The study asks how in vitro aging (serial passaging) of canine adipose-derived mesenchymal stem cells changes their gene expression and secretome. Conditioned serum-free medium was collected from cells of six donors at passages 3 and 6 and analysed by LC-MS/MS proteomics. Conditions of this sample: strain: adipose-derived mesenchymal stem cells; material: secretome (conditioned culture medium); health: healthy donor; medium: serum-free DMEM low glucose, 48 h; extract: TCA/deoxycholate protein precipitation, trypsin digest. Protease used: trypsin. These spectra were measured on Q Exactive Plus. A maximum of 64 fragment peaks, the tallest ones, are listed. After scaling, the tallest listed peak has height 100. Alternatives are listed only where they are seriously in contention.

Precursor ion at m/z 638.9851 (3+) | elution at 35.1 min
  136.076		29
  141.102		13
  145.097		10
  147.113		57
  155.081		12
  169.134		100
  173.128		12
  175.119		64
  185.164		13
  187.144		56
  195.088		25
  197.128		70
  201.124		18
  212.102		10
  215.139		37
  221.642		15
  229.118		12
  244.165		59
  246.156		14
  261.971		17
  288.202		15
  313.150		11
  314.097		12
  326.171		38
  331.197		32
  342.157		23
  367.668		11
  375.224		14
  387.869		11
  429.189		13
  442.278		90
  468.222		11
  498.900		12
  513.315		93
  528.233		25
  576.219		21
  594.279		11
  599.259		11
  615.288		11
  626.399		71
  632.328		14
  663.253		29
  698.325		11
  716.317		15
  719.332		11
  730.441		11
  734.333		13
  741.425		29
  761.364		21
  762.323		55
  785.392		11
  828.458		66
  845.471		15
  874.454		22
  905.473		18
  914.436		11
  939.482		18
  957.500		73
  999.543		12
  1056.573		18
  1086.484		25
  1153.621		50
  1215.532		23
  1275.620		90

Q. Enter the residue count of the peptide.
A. 18 amino acid residues.

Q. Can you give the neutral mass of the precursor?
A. Take the m/z, subtract 1.00728, multiply what remains by 3, and you get 1913.933 Da.

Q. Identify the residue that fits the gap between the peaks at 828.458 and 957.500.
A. The gap is 129.042, which matches glutamate (E), residue mass 129.043.

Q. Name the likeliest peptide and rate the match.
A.
1. GHFSM(+15.99)SVPVESDIAPVAR [very high]

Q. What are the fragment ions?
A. y1+ (175.119); y2+ (246.156); y4+ (442.278); y4++ (221.642); y5+ (513.315); y6+ (626.399); y7+ (741.425); y8+ (828.458); y9+ (957.500); y10+ (1056.573); y11+ (1153.621); b2+ (195.088); b3+ (342.157); b4+ (429.189); b5+ (576.219); b6+ (663.253); b7+ (762.323); y9-H2O+ (939.482); b6-CH4SO+ (599.259); b7-CH4SO+ (698.325); a7+ (734.333); internal-VP-CO (169.134); internal-VP (197.128); internal-VE-CO (201.124); internal-VE (229.118); internal-PVE (326.171); internal-PVESD (528.233)

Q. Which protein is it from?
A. Alpha-2-macroglobulin (A2M, Q7SIH1, Bos taurus), residues 522 to 539; it is shared, with other genes numbering 1.

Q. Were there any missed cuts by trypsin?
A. No.